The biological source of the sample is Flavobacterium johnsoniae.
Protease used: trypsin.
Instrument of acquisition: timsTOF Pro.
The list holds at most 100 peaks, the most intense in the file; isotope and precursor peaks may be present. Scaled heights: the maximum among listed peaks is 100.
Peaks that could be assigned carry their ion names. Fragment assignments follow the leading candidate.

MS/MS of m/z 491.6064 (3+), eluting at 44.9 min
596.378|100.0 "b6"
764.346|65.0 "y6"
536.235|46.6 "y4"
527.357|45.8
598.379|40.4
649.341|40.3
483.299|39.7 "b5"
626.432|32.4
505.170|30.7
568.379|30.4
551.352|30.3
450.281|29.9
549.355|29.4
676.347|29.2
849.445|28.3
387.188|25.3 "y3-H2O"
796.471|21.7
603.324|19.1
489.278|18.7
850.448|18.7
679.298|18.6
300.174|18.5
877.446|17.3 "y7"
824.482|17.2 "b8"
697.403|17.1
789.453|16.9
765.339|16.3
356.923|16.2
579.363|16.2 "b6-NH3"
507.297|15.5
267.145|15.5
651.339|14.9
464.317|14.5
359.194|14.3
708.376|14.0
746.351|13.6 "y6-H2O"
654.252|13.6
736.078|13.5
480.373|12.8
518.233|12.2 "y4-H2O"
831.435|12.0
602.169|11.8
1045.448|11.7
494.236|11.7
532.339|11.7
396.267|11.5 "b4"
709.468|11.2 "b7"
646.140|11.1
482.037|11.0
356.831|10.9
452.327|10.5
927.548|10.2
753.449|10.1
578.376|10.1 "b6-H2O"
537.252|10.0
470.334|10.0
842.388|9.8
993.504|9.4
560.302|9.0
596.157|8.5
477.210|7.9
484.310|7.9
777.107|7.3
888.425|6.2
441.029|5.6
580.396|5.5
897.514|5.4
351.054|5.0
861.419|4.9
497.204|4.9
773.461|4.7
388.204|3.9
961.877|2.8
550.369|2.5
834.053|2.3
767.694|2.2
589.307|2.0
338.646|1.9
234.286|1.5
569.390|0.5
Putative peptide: KPLGSILDLMEEK (prob. 0.99)
Elemental formula: C65H113N15O21S
Theoretical neutral mass: 1471.7956 Da
Precursor error: +1.2 ppm
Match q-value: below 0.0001
Protein: CarboxypepD_reg-like domain-containing protein (SAMN05444388_102348, A0A1M5J1J0)
Location: 41-53
Precursor neutral mass: 1471.797 Da